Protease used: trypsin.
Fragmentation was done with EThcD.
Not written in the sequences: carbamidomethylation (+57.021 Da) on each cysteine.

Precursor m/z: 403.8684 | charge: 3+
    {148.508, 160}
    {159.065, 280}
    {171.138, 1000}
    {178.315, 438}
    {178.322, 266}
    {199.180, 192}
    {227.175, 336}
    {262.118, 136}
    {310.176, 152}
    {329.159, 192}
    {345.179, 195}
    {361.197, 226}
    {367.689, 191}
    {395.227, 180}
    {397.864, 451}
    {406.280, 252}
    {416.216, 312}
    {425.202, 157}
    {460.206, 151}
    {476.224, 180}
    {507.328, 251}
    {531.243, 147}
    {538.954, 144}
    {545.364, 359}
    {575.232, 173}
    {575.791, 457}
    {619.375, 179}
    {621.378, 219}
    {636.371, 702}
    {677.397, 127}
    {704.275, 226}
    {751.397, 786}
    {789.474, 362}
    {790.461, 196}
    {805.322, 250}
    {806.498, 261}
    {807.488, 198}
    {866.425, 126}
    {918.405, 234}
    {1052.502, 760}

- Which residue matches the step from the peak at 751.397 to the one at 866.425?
  It works out to 115.028, which fits aspartate (D) (residue mass 115.027).

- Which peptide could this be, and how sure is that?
  #1 FKITEDDWR (99%)

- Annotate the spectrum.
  {"b5++": 310.176, "z2": 345.179, "y2": 361.197, "b6++": 367.689, "parent-H2O+++": 397.864, "c3": 406.280, "b7++": 425.202, "z3": 460.206, "y3": 476.224, "c4": 507.328, "z4": 575.232, "c5": 636.371, "z5": 704.275, "c6": 751.397, "z6": 805.322, "c7": 866.425, "z7": 918.405, "c8": 1052.502}

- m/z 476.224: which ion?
  m/z 476.224 is y3: the last 3 residues (DWR), charge 1+.

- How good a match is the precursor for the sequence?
  The m/z should be 403.8681 in theory, so the error is +0.6 ppm.

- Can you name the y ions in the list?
  y2 and y3.